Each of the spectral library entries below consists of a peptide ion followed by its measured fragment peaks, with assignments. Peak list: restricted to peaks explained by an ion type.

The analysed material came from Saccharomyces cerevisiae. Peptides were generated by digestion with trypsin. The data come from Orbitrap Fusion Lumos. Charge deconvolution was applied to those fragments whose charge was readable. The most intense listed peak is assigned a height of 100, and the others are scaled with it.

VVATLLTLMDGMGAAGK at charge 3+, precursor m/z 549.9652
187.1438|17.5 [int(TL-CO)] 199.1443|15.8 [b2] 200.1032|8.9 [int(GAA)] 204.1346|11.8 [y2] 215.1391|12.2 [int(TL)]
247.0748|10.2 [int(MD)] 268.1658|11.9 [int(ATL-H2O)] 275.1716|19.9 [y3] 286.1748|7.1 [int(ATL)] 304.0979|6.2 [int(MDG)]
328.2223|6.0 [int(TLL)] 346.2086|7.3 [y4] 353.2186|10.0 [b4-H2O] 403.2303|32.9 [y5] 466.3029|9.9 [b5-H2O]
484.3121|8.7 [b5] 534.2724|14.1 [y6] 579.3866|9.7 [b6-H2O] 591.2928|46.8 [y7] 680.4333|20.8 [b7-H2O]
706.3199|100.0 [y8] 819.3517|8.6 [y9-H2O] 837.3607|78.8 [y9] 950.4459|15.3 [y10] 1051.4900|15.1 [y11]
1164.5851|7.5 [y12]
Certainty: near certain

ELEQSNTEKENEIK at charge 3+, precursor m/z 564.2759
215.1389|53.8 [a2] 225.1235|19.9 [b2-H2O] 260.1977|23.6 [y2] 495.7586|11.5 [y8²⁺] 614.3147|12.8 [y5-H2O]
632.3239|29.1 [y5] 660.3269|22.7 [y11²⁺] 760.4209|16.8 [y6] 1191.5872|100.0 [y10] 1301.6208|91.3 [y11-H2O]
1430.6757|58.3 [y12-H2O] 1448.6852|44.7 [y12]
Certainty: near certain

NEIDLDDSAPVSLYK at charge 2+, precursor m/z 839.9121
197.1287|6.4 [int(PV)] 201.1236|10.5 [int(SL)] 216.0982|54.7 [a2] 226.0826|26.3 [b2-H2O] 229.1185|12.7 [int(ID)]
244.0931|100.0 [b2] 266.1502|7.3 [int(PVS-H2O)] 284.1598|12.1 [int(PVS)] 310.1754|23.9 [y2] 339.1671|6.3 [b3-H2O]
340.1522|7.5 [b3-NH3] 357.1778|33.7 [b3] 397.2453|8.5 [int(PVSL)] 423.2608|7.2 [y3] 455.1785|5.8 [b4-NH3]
472.2046|21.5 [b4] 510.2932|31.5 [y4] 560.3095|6.5 [int(PVSLY)] 706.4149|91.2 [y6] 777.4512|17.7 [y7]
864.4833|33.3 [y8] 979.5096|35.9 [y9] 1076.5275|5.6 [y10-H2O] 1094.5370|67.1 [y10] 1207.6208|39.8 [y11]
1304.6387|5.8 [y12-H2O] 1322.6478|85.1 [y12] 1435.7329|34.4 [y13]
Certainty: near certain

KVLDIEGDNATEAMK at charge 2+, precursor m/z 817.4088
200.1755|10.3 [a2] 201.0872|6.3 [int(EA)] 201.1240|8.7 [int(LD-CO)] 210.1604|9.2 [b2-H2O] 211.1445|7.6 [b2-NH3]
228.1709|11.5 [b2] 229.1180|9.3 [int(LD)] 231.0975|5.9 [int(TE)] 278.1535|18.5 [y2] 302.1349|11.1 [int(ATE)]
313.2607|6.6 [a3] 323.2442|16.5 [b3-H2O] 341.2552|18.4 [b3] 349.1915|18.4 [y3] 438.2697|7.6 [b4-H2O]
456.2834|21.0 [b4] 460.2218|8.4 [y4-H2O] 471.2466|5.7 [int(LDIE)] 478.2331|19.6 [y4] 541.3718|16.7 [a5]
569.3655|9.8 [b5] 579.2827|15.7 [y5] 650.3167|10.2 [y6] 670.4153|6.1 [a6] 698.4085|14.4 [b6]
764.3626|24.0 [y7] 808.9023|9.0 [prec-NH3²⁺] 870.4600|7.5 [b8] 879.3907|9.6 [y8] 936.4125|70.7 [y9]
984.5052|7.6 [b9] 1047.4458|15.7 [y10-H2O] 1055.5400|12.4 [b10] 1065.4542|82.0 [y10] 1138.5807|7.6 [b11-H2O]
1156.5830|5.8 [b11] 1178.5416|43.1 [y11] 1285.6299|6.9 [b12] 1293.5673|59.4 [y12] 1356.6637|14.0 [b13]
1389.6196|5.5 [y13-NH3] 1406.6520|100.0 [y13] 1505.7190|21.2 [y14]
Certainty: near certain

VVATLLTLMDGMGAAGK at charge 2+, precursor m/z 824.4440
187.1440|4.6 [int(TL-CO)] 199.1443|34.0 [b2] 204.1342|10.0 [y2] 215.1392|10.8 [int(TL)] 254.1499|10.0 [int(VAT-H2O)]
268.1660|14.2 [int(ATL-H2O)] 270.1813|13.0 [b3] 272.1610|4.1 [int(VAT)] 275.1717|15.2 [y3] 286.1772|5.2 [int(ATL)]
310.2126|4.7 [int(TLL-H2O)] 328.2234|6.0 [int(TLL)] 346.2094|4.5 [y4] 353.2191|20.5 [b4-H2O] 371.2299|17.1 [b4]
385.2458|13.5 [int(VATL)] 399.2614|6.5 [int(ATLL)] 403.2308|21.6 [y5] 466.3034|17.6 [b5-H2O] 484.3135|13.2 [b5]
534.2711|6.4 [y6] 579.3866|5.9 [b6-H2O] 591.2933|43.1 [y7] 680.4354|6.2 [b7-H2O] 706.3203|28.3 [y8]
837.3612|52.6 [y9] 950.4454|44.5 [y10] 1033.4833|7.3 [y11-H2O] 1051.4929|100.0 [y11] 1146.5706|12.1 [y12-H2O]
1164.5778|81.5 [y12] 1277.6615|25.8 [y13] 1378.7091|19.1 [y14] 1431.7413|5.0 [y15-H2O] 1449.7468|25.9 [y15]
Certainty: near certain